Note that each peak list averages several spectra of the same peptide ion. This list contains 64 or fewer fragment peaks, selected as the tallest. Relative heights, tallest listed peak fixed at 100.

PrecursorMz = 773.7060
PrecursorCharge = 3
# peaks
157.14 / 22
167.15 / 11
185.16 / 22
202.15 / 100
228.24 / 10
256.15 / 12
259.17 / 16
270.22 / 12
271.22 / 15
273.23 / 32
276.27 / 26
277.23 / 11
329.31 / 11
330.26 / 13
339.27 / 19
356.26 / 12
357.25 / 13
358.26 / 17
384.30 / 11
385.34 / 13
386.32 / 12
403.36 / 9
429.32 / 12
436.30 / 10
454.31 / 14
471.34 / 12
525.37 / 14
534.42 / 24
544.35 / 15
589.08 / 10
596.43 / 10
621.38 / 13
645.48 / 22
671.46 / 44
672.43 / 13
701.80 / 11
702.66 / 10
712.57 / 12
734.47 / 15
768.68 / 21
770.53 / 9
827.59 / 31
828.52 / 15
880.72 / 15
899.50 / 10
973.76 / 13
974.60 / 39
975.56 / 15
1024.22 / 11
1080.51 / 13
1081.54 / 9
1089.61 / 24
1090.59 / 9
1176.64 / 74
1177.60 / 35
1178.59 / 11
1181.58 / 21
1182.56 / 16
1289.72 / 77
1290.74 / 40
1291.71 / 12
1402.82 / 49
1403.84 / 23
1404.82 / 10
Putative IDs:
1) SNATDASGNVILSDFGVHMQQK: 99%
PTMs: none; Molecular formula: C97H155N29O35S; Theoretical neutral mass: 2318.0961 Da; Matched intensity: 65%; Backbone bonds with an ion: 14 of 21; Residues the ladder does not order: S1-N2, D5-A6, S7-V10, Q20-K22
What each peak is:
- 185.16: b2-NH3
- 202.15: b2
- 256.15: b3-NH3
- 273.23: b3
- 356.26: b4-H2O
- 357.25: b4-NH3
- 385.34: y3-H2O
- 403.36: y3
- 471.34: b5-H2O
- 534.42: y4
- 589.08: y10(2+)
- 645.48: y11(2+)
- 671.46: y5
- 672.43: y5 M+1
- 770.53: y6
- 827.59: y7
- 828.52: y7 M+1
- 880.72: y16(2+)
- 899.50: b10-H2O
- 973.76: y18(2+)
- 974.60: y8
- 975.56: y8 M+1
- 1024.22: y19(2+)
- 1089.61: y9
- 1090.59: y9 M+1
- 1176.64: y10
- 1177.60: y10 M+1
- 1289.72: y11
- 1290.74: y11 M+1
- 1402.82: y12
- 1403.84: y12 M+1

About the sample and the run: The sample was sourced from Zea mays. Fragmentation was done with HCD. Fragment masses are of low resolution, good to about 0.5 m/z.